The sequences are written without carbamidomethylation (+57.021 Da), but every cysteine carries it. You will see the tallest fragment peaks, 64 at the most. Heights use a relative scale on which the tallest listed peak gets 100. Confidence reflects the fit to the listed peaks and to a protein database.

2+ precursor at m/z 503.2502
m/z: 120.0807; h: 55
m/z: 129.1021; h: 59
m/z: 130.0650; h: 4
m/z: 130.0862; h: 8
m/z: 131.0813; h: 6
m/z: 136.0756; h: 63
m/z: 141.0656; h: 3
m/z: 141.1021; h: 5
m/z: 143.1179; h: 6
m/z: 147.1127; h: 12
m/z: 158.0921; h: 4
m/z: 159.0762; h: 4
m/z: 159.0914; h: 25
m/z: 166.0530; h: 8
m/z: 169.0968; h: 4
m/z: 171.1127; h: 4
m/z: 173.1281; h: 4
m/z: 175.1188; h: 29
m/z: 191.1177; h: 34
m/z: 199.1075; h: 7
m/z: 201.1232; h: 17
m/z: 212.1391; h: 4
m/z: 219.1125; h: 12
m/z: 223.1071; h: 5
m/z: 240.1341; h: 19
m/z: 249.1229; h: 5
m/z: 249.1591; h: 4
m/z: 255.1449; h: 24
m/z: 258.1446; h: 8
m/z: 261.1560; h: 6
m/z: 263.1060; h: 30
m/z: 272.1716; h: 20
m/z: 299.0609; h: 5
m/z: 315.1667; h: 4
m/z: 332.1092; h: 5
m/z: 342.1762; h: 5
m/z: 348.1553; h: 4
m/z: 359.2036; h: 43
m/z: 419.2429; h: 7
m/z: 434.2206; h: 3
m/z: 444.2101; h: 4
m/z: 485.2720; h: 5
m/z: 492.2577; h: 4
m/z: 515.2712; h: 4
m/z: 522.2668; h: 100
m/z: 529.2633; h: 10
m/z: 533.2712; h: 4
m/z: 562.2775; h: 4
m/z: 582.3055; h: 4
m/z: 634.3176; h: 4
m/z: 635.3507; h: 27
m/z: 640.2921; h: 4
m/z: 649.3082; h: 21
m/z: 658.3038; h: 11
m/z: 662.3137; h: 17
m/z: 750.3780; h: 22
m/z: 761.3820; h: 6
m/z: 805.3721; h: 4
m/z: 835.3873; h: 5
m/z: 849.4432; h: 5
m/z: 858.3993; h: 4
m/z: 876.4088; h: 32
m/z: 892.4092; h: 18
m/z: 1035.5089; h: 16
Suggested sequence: LGWSQMQR, probability 0.90
Modifications: none
Chemical formula: C43H68N14O12S
Precursor error: -0.3 ppm
Share of listed intensity explained: 13%
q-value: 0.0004
Protein: PLP-dependent enzyme possibly involved in cell wall biogenesis (Ferpe_0240, H9UA46)
Taxon: Fervidobacterium pennivorans
Precursor neutral mass: 1004.486 Da
Peptide ends: one end was not made by the enzyme
Assigned peaks:
m/z: 120.0807; h: 55; id: unassigned
m/z: 129.1021; h: 59; id: unassigned
m/z: 130.0650; h: 4; id: unassigned
m/z: 130.0862; h: 8; id: unassigned
m/z: 131.0813; h: 6; id: unassigned
m/z: 136.0756; h: 63; id: unassigned
m/z: 141.0656; h: 3; id: unassigned
m/z: 141.1021; h: 5; id: unassigned
m/z: 143.1179; h: 6; id: a2
m/z: 147.1127; h: 12; id: unassigned
m/z: 158.0921; h: 4; id: y1-17
m/z: 159.0762; h: 4; id: unassigned
m/z: 159.0914; h: 25; id: Imm-W
m/z: 166.0530; h: 8; id: unassigned
m/z: 169.0968; h: 4; id: unassigned
m/z: 171.1127; h: 4; id: b2
m/z: 173.1281; h: 4; id: unassigned
m/z: 175.1188; h: 29; id: y1
m/z: 191.1177; h: 34; id: unassigned
m/z: 199.1075; h: 7; id: unassigned
m/z: 201.1232; h: 17; id: unassigned
m/z: 212.1391; h: 4; id: unassigned
m/z: 219.1125; h: 12; id: unassigned
m/z: 223.1071; h: 5; id: unassigned
m/z: 240.1341; h: 19; id: unassigned
m/z: 249.1229; h: 5; id: unassigned
m/z: 249.1591; h: 4; id: unassigned
m/z: 255.1449; h: 24; id: unassigned
m/z: 258.1446; h: 8; id: unassigned
m/z: 261.1560; h: 6; id: unassigned
m/z: 263.1060; h: 30; id: unassigned
m/z: 272.1716; h: 20; id: unassigned
m/z: 299.0609; h: 5; id: unassigned
m/z: 315.1667; h: 4; id: unassigned
m/z: 332.1092; h: 5; id: unassigned
m/z: 342.1762; h: 5; id: unassigned
m/z: 348.1553; h: 4; id: unassigned
m/z: 359.2036; h: 43; id: unassigned
m/z: 419.2429; h: 7; id: unassigned
m/z: 434.2206; h: 3; id: y3
m/z: 444.2101; h: 4; id: unassigned
m/z: 485.2720; h: 5; id: unassigned
m/z: 492.2577; h: 4; id: unassigned
m/z: 515.2712; h: 4; id: unassigned
m/z: 522.2668; h: 100; id: unassigned
m/z: 529.2633; h: 10; id: unassigned
m/z: 533.2712; h: 4; id: unassigned
m/z: 562.2775; h: 4; id: y4
m/z: 582.3055; h: 4; id: unassigned
m/z: 634.3176; h: 4; id: unassigned
m/z: 635.3507; h: 27; id: unassigned
m/z: 640.2921; h: 4; id: unassigned
m/z: 649.3082; h: 21; id: y5
m/z: 658.3038; h: 11; id: unassigned
m/z: 662.3137; h: 17; id: unassigned
m/z: 750.3780; h: 22; id: unassigned
m/z: 761.3820; h: 6; id: unassigned
m/z: 805.3721; h: 4; id: unassigned
m/z: 835.3873; h: 5; id: y6
m/z: 849.4432; h: 5; id: unassigned
m/z: 858.3993; h: 4; id: unassigned
m/z: 876.4088; h: 32; id: unassigned
m/z: 892.4092; h: 18; id: y7
m/z: 1035.5089; h: 16; id: unassigned

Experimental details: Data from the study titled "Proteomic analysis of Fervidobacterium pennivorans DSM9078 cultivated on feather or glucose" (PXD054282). Species sampled: Fervidobacterium pennivorans DSM 9078. Experimental condition: strain: DSM 9078; genome: CP003260. Proteolysis: trypsin. The instrument used was Orbitrap Exploris 480.